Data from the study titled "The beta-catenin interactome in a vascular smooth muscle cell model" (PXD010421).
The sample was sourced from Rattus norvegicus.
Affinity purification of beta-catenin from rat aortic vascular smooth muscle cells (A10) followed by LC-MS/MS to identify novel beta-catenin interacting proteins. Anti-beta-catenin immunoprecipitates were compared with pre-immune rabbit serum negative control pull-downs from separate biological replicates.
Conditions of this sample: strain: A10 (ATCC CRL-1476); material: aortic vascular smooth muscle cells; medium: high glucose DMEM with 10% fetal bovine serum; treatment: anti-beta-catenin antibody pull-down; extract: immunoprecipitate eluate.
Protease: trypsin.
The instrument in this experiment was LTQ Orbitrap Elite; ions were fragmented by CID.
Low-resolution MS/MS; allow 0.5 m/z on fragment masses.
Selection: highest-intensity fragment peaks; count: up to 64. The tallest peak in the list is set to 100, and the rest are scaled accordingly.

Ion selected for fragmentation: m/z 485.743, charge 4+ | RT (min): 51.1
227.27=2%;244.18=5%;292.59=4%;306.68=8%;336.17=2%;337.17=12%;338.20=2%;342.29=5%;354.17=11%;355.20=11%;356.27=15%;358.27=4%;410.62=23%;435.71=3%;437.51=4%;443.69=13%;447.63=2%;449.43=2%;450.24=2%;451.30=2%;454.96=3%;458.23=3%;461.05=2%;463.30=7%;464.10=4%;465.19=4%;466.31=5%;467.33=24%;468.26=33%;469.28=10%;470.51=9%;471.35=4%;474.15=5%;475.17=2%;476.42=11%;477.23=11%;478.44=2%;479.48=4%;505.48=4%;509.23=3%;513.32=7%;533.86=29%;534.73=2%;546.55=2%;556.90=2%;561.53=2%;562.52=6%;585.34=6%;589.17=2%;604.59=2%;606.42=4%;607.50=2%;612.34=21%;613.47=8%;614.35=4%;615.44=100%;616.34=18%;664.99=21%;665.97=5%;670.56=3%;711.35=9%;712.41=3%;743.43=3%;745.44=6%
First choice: no confident match
Neutral mass: 1938.943 Da